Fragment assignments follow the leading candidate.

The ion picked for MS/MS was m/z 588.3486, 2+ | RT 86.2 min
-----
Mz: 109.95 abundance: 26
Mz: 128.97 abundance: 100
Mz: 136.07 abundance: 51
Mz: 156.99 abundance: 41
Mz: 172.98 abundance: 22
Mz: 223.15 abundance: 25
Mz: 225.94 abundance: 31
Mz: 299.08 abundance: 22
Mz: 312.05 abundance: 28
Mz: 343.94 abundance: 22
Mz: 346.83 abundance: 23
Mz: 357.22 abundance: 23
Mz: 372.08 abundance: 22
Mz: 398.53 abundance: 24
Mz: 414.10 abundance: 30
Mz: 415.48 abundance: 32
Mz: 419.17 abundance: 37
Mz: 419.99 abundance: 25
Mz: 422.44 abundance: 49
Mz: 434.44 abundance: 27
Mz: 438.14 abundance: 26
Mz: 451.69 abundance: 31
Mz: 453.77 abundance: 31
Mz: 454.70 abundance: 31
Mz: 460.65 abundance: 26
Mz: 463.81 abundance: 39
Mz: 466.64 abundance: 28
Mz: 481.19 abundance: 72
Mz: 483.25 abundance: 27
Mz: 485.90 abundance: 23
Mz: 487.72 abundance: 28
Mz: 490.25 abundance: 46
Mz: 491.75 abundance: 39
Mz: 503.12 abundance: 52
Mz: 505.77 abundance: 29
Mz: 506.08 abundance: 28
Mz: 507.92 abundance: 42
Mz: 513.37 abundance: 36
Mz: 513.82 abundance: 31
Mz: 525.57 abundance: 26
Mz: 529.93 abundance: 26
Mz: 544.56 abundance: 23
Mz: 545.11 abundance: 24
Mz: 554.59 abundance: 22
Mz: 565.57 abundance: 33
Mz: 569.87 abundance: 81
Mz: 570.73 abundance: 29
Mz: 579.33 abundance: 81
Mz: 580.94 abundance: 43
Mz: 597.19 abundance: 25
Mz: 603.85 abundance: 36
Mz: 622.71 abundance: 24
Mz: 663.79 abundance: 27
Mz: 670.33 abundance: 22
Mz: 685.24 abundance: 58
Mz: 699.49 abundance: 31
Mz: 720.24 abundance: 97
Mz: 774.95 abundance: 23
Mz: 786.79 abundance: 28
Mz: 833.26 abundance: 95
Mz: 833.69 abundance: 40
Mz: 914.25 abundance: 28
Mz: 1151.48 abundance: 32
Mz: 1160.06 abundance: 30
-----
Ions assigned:
156.99 → y1-H2O
438.14 → b4-H2O
481.19 → y9^2
513.37 → b5
579.33 → precursor-H2O^2
720.24 → y7
833.26 → y8
Sequence: TIKIGINGFGR
Certainty: 90%
Modifications: none | Molecular formula: C53H90N16O14 | Bonds covered: 4 of 10 | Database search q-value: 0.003 | Source protein: Glyceraldehyde-3-phosphate dehydrogenase (gapA, Q0K700) | Protein's organism: Cupriavidus necator | Precursor neutral mass: 1174.683 Da | Order taken from the database: T1-I2, I6-R11

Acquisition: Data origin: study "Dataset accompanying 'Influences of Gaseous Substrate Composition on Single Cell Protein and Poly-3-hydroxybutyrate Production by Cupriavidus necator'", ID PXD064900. The sample was sourced from Cupriavidus necator H16. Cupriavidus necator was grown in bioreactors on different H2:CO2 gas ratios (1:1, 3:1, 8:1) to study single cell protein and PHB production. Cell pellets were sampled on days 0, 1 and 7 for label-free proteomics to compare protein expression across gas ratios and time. Conditions of this sample: strain: H16 (ATCC 17699); material: cell pellet; medium: defined minimal medium DSM 55 modified. The peptides result from digestion with trypsin. Tandem mass spectra were obtained on Orbitrap Fusion Lumos. Fragment tolerance: 0.5 m/z.